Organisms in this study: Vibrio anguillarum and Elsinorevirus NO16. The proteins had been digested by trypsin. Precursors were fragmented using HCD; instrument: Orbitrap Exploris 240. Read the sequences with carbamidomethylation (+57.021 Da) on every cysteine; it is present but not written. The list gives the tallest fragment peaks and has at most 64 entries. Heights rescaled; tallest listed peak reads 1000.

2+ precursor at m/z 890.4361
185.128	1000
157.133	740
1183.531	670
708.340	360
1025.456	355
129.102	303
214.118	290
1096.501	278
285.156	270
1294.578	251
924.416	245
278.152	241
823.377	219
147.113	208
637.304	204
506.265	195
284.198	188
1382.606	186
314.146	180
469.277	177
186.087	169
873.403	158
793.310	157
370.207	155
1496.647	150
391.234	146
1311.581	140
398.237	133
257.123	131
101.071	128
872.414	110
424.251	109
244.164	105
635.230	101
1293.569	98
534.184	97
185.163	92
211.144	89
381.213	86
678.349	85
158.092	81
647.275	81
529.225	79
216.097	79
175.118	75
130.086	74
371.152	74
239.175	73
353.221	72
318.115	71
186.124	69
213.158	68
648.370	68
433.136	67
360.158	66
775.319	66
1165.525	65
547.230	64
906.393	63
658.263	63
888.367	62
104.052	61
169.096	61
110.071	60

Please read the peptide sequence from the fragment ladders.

For precursor m/z 890.4361 and charge 2+: neutral mass 1778.858 Da.

Start at 19.018 (water plus a proton) and follow the y series from the C-terminus:
y1 147.113: +128.095 = K
y2 278.152: +131.039 = M
y3 391.234: +113.082 = L/I
y4 506.265: +115.031 = D
y5 637.304: +131.039 = M
y6 708.340: +71.036 = A
y7 823.377: +115.037 = D
y8 924.416: +101.039 = T
y9 1025.456: +101.040 = T
y10 1096.501: +71.045 = A
y11 1183.531: +87.030 = S
y12 1311.581: +128.050 = Q
y13 1382.606: +71.025 = A
y14 1496.647: +114.041 = N
Last y ion to MH+: 283.22 = unidentified residues

b ladder from the N-terminus, baseline proton = 1.007:
b2 185.128: +184.121 = a gap, perhaps A + L/I
b3 284.198: +99.070 = V
b4 398.237: +114.039 = N
b5 469.277: +71.040 = A

Sequence with mass gaps: [gap 184.121]VNAQSATTDAMDLMK. Each L may be isoleucine.

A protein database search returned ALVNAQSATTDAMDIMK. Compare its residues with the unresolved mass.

AL weighs 184.121, for the gap of 184.121.
Whole peptide: calculated 1778.854 Da, measured 1778.858.

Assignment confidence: 99%
Explained peaks: 101.07 is Imm-Q, 104.05 is Imm-M, 129.10 is y1-H2O, 130.09 is y1-NH3, 147.11 is y1, 157.13 is a2, 158.09 is NA-CO internal, 185.13 is b2, 185.16 is LV-CO internal, 186.09 is NA internal, 186.12 is VN-CO internal, 213.16 is LV internal, 214.12 is VN internal, 216.10 is QS internal, 278.15 is y2, 284.20 is b3, 285.16 is VNA internal, 314.15 is NAQ internal, 360.16 is MDI internal, 381.21 is b4-NH3, 391.23 is y3, 398.24 is b4, 433.14 is DAMD internal, 469.28 is b5, 506.27 is y4, 637.30 is y5, 708.34 is y6, 823.38 is y7, 906.39 is y8-H2O, 924.42 is y8, 1025.46 is y9, 1096.50 is y10, 1165.53 is y11-H2O, 1183.53 is y11, 1293.57 is y12-H2O, 1294.58 is y12-NH3, 1311.58 is y12, 1382.61 is y13, 1496.65 is y14